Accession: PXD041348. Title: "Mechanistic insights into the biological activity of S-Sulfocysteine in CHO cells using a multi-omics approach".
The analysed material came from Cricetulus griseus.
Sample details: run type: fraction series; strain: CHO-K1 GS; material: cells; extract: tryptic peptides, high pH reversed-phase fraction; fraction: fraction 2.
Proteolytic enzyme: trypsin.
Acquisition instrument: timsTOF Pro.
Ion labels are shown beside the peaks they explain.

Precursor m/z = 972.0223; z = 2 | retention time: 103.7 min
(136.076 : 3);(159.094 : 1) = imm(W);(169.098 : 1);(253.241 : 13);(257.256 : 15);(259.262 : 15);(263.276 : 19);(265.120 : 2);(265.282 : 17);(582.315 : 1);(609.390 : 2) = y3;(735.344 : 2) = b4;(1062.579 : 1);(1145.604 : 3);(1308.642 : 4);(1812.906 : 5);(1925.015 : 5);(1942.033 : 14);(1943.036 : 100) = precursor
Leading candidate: (tmtpro)-EEGDSWVLNGTK(tmtpro)
Estimated confidence: tentative, 60%
Runners-up: none
Neutral mass: 1942.030 Da